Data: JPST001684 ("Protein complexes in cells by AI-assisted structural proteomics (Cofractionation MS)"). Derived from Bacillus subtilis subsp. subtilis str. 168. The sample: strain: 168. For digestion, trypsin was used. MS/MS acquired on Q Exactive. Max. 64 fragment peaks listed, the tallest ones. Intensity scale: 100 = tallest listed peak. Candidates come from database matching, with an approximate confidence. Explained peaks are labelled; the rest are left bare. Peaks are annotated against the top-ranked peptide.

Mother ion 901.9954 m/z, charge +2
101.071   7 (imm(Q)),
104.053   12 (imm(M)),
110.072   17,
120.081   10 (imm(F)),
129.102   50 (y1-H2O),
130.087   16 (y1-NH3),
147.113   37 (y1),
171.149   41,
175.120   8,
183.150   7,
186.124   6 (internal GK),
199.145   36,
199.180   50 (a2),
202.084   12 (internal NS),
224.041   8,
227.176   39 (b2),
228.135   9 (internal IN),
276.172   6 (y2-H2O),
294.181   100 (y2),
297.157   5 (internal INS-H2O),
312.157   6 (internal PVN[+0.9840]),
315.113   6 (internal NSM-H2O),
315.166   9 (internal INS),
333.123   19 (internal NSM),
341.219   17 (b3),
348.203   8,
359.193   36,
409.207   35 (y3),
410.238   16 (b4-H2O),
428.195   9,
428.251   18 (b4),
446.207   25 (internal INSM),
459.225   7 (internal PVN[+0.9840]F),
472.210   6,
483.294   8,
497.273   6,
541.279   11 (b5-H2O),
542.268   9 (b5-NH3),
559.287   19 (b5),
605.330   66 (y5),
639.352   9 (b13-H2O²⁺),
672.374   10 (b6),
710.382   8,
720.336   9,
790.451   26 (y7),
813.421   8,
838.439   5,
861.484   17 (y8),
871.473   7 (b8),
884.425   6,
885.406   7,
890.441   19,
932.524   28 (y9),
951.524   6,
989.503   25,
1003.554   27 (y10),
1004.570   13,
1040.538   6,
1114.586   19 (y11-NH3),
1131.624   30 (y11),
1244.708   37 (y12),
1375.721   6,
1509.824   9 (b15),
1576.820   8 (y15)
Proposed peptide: IINSMLQAAAGKPVN[+0.9840]FK
Chance of being right: 99%
Runners-up: none
PTMs: deamidation on N15
Theoretical neutral mass: 1801.9760 Da
Mass error: +0.1 ppm
Intensity explained: 73%
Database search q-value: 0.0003
Protein: Global transcriptional regulator CodY (codY, P39779)
Stretches of unproven order: G11-K12, P13-V14